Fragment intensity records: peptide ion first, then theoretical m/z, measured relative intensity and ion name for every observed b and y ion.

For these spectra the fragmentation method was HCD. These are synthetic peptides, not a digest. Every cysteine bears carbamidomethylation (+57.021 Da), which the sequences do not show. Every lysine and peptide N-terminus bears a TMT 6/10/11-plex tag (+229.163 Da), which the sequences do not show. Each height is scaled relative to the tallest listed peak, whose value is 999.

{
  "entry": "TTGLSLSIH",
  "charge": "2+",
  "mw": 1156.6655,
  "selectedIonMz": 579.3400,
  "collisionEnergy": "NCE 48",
  "Mz": [156.077, 269.161, 331.218, 432.266, 489.287, 602.371, 689.403, 802.487, 889.519],
  "relInt": [999, 30, 90, 70, 260, 270, 290, 40, 20],
  "annotation": ["y1+", "y2+", "b1+", "b2+", "b3+", "b4+", "b5+", "b6+", "b7+"]
}

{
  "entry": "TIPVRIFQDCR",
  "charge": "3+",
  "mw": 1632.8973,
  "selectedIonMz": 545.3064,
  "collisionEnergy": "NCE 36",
  "Mz": [175.119, 331.218, 335.150, 398.766, 444.302, 450.177, 455.308, 528.842, 578.235, 592.871, 595.809, 640.423, 650.385, 652.351, 725.304, 730.400, 838.388],
  "relInt": [210, 110, 999, 130, 340, 60, 20, 70, 70, 110, 60, 60, 869, 40, 130, 90, 110],
  "annotation": ["y1+", "b1+", "y2+", "b5++", "b2+", "y3+", "b6++", "b7++", "y4+", "b8++", "y9++", "b4+", "b9++", "y10++", "y5+", "b10++", "y6+"]
}

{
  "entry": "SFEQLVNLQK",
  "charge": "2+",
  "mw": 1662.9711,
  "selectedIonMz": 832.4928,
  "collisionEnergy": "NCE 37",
  "Mz": [317.202, 376.276, 464.271, 504.334, 593.313, 617.418, 674.395, 721.372, 731.461, 830.530, 834.456, 933.524, 943.614, 1047.567, 1071.672, 1160.651, 1200.715, 1288.710, 1347.783],
  "relInt": [460, 679, 250, 500, 629, 320, 10, 999, 659, 430, 809, 509, 240, 440, 140, 190, 90, 100, 80],
  "annotation": ["b1+", "y1+", "b2+", "y2+", "b3+", "y3+", "y9++", "b4+", "y4+", "y5+", "b5+", "b6+", "y6+", "b7+", "y7+", "b8+", "y8+", "b9+", "y9+"]
}

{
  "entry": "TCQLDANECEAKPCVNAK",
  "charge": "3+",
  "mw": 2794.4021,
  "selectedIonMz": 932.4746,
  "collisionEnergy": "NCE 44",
  "Mz": [331.218, 376.276, 447.313, 491.249, 561.356, 619.307, 637.886, 660.424, 732.391, 820.455, 847.418, 917.508, 939.958, 1032.498, 1161.541, 1321.571, 1450.614, 1521.651],
  "relInt": [410, 470, 280, 400, 330, 609, 30, 120, 260, 100, 999, 639, 50, 290, 120, 50, 70, 70],
  "annotation": ["b1+", "y1+", "y2+", "b2+", "y3+", "b3+", "y7++", "y4+", "b4+", "y5+", "b5+", "y6+", "b12++", "b7+", "b8+", "b9+", "b10+", "b11+"]
}

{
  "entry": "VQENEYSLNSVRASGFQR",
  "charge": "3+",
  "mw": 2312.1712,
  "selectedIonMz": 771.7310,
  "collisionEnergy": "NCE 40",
  "Mz": [175.119, 303.178, 329.239, 411.222, 450.246, 457.297, 460.757, 504.273, 507.267, 561.294, 586.340, 594.299, 617.836, 661.352, 665.337, 700.383, 742.884, 807.405, 821.438, 824.928, 829.425, 864.427, 903.963, 928.948, 932.474, 992.489, 992.977, 1006.008, 1007.538, 1070.037, 1079.521, 1121.581, 1192.605, 1306.648, 1321.697, 1492.748],
  "relInt": [919, 90, 579, 10, 50, 440, 60, 60, 140, 60, 410, 240, 60, 60, 490, 519, 240, 60, 30, 50, 999, 200, 30, 110, 120, 470, 260, 60, 30, 240, 749, 20, 80, 70, 30, 20],
  "annotation": ["y1+", "y2+", "b1+", "y7++", "y3+", "b2+", "y8++", "y9++", "y4+", "y10++", "b3+", "y5+", "y11++", "y12++", "y6+", "b4+", "y13++", "y14++", "y7+", "b12++", "b5+", "y15++", "b14++", "y16++", "b15++", "b6+", "y17++", "b16++", "y9+", "b17++", "b7+", "y10+", "b8+", "b9+", "y12+", "b11+"]
}

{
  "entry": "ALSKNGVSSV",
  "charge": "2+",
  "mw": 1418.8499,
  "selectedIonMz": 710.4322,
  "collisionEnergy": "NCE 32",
  "Mz": [301.207, 414.291, 486.816, 501.323, 515.326, 564.861, 608.377, 651.893, 919.541, 1006.573, 1119.657],
  "relInt": [300, 220, 230, 80, 310, 999, 819, 739, 80, 220, 230],
  "annotation": ["b1+", "b2+", "b5++", "b3+", "b6++", "b7++", "b8++", "b9++", "y7+", "y8+", "y9+"]
}

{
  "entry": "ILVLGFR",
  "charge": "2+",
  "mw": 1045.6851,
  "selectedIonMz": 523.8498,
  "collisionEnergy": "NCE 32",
  "Mz": [175.119, 322.187, 343.254, 379.209, 456.338, 492.293, 555.407, 591.361, 668.491, 704.445, 725.512, 872.581],
  "relInt": [929, 40, 669, 100, 420, 190, 739, 270, 529, 939, 999, 380],
  "annotation": ["y1+", "y2+", "b1+", "y3+", "b2+", "y4+", "b3+", "y5+", "b4+", "y6+", "b5+", "b6+"]
}

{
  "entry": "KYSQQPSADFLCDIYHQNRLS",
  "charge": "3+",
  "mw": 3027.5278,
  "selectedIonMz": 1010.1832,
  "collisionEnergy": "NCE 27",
  "Mz": [547.324, 732.398, 805.933, 862.475, 1000.003],
  "relInt": [999, 999, 500, 500, 999],
  "annotation": ["b5++", "b9++", "b10++", "b11++", "b13++"]
}

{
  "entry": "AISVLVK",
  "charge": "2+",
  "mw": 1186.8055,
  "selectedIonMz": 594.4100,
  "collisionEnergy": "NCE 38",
  "Mz": [301.207, 376.276, 414.291, 475.344, 501.323, 588.428, 600.392, 687.497, 713.476, 774.529, 812.544, 887.613],
  "relInt": [999, 889, 559, 470, 639, 699, 559, 230, 430, 420, 230, 270],
  "annotation": ["b1+", "y1+", "b2+", "y2+", "b3+", "y3+", "b4+", "y4+", "b5+", "y5+", "b6+", "y6+"]
}

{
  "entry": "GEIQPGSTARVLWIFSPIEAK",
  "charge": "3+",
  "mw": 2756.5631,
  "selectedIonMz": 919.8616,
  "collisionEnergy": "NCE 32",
  "Mz": [287.192, 376.276, 393.750, 416.234, 447.313, 529.318, 576.355, 613.838, 657.377, 689.440, 719.914, 786.492, 811.451, 812.954, 844.508, 869.496, 873.524, 898.483, 943.030, 986.546, 999.531, 1002.578, 1020.593, 1051.104, 1070.568, 1091.615, 1115.133, 1133.677, 1156.136, 1171.675, 1191.655, 1319.756, 1432.840, 1531.909],
  "relInt": [111, 833, 55, 555, 500, 389, 333, 166, 999, 111, 166, 721, 55, 333, 55, 389, 333, 278, 222, 389, 111, 111, 444, 833, 55, 111, 166, 111, 333, 222, 166, 166, 55, 111],
  "annotation": ["b1+", "y1+", "y5++", "b2+", "y2+", "b3+", "y3+", "b10++", "b4+", "y4+", "b12++", "y5+", "b6+", "b13++", "y12++", "b14++", "y6+", "b7+", "b15++", "b16++", "b8+", "y16++", "y7+", "y17++", "b9+", "b18++", "y18++", "y8+", "b19++", "y19++", "b20++", "y9+", "y10+", "y11+"]
}

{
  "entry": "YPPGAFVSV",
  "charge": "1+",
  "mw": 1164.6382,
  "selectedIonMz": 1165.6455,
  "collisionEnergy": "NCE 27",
  "Mz": [393.234, 490.286, 644.361, 676.366, 715.398, 773.419, 862.466, 961.534, 1048.567],
  "relInt": [160, 50, 10, 20, 60, 999, 60, 90, 40],
  "annotation": ["b1+", "b2+", "b4+", "y7+", "b5+", "y8+", "b6+", "b7+", "b8+"]
}